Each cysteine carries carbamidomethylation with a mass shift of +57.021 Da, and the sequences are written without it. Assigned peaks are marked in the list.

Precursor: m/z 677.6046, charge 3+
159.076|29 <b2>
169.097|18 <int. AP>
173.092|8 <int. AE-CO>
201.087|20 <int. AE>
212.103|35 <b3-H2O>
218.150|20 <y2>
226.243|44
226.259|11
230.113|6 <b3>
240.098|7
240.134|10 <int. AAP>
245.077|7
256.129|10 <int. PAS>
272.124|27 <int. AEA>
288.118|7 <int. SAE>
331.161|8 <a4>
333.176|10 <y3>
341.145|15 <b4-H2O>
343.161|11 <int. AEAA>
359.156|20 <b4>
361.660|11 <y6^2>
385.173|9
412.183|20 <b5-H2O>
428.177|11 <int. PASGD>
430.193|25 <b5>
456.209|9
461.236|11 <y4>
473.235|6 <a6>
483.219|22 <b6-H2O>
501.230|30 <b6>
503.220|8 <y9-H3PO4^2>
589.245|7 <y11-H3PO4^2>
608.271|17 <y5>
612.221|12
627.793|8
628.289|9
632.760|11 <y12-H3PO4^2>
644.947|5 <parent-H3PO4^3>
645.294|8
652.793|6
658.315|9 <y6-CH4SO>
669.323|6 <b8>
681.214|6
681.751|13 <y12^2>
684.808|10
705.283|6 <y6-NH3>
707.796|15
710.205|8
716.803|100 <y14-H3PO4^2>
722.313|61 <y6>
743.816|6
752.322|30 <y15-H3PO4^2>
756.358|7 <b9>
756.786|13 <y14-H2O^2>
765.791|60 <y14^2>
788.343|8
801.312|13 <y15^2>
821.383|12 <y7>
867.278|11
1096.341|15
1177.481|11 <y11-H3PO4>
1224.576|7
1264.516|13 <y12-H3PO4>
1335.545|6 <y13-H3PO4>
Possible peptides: {"ASAEAAPASGDS[Phospho]DVNM[Oxidation]QDAK": "98%"}
Intensity explained: 78% | Backbone bonds with an ion: 13 of 19 | Order not fixed by the main ion series: A1-S2, P7-A8, G10-D13, A19-K20

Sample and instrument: Organism of origin: Arabidopsis thaliana. Digestion: trypsin. Instrument used: Q Exactive. Fragmentation used: HCD.